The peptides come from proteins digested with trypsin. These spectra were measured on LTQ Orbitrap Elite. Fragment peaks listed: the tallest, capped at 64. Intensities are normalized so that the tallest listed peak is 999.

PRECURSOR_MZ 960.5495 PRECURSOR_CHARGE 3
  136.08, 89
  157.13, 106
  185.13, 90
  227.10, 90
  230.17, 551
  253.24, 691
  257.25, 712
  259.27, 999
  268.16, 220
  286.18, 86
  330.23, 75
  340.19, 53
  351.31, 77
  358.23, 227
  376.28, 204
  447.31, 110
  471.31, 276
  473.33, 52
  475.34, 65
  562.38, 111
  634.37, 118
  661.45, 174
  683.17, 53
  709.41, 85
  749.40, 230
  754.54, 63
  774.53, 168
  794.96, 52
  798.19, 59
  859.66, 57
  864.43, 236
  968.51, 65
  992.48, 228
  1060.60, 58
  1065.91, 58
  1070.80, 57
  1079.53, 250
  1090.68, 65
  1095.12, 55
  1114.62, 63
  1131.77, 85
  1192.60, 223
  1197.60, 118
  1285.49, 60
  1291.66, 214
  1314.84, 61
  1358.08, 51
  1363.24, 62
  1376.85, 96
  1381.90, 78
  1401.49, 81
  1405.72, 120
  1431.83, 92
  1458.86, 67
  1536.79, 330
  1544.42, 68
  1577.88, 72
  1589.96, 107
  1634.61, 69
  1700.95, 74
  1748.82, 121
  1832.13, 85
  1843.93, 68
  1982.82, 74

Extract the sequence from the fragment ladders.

The neutral mass is 2878.627 Da for the 3+ precursor at m/z 960.5495.

y ions in order from the C-terminus, measured from water plus a proton (19.018):
y1 376.28: +357.26 = K(+229.16)
y2 475.34: +99.06 = V
y3 562.38: +87.04 = S
y4 661.45: +99.07 = V
y5 774.53: +113.08 = L/I
y6 1131.77: +357.24 = K(+229.16)
Step from the last y ion to MH+: 1747.86 = a gap, not read here

b ladder, read from the N-terminal end, beginning with a proton (1.007):
b1 358.23: +357.22 = Q with the terminal +229.16
b2 471.31: +113.08 = L/I
b3 634.37: +163.06 = Y
b4 749.40: +115.03 = D
b5 864.43: +115.03 = D
b6 992.48: +128.05 = Q
b7 1079.53: +87.05 = S
b8 1192.60: +113.07 = L/I
b9 1291.66: +99.06 = V
b10 1405.72: +114.06 = N

Joining the ladders at b 1405.72 and y 1131.77: 343.15 = a gap, not read here

Together the steps give [+229.1629]-QLYDDQSLVN{343.15}K[+229.1629]LVSVK[+229.1629], with each open stretch written as its mass. Leu and Ile weigh the same, so both are written L.

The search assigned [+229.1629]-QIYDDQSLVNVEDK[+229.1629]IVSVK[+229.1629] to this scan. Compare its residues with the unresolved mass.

Gap 343.15 -> VED (343.138)
Calculated mass 2878.626 Da; observed 2878.627 Da.

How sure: 99%
Annotation:
  136.08 imm Y
  230.17 cleaved tag
  268.16 int. VSV-H2O
  286.18 int. VSV
  330.23 a1
  358.23 b1
  376.28 y1
  471.31 b2
  475.34 y2
  562.38 y3
  634.37 b3
  661.45 y4
  749.40 b4
  774.53 y5
  864.43 b5
  992.48 b6
  1079.53 b7
  1114.62 y16-H2O 2+
  1131.77 y6
  1192.60 b8
  1291.66 b9
  1405.72 b10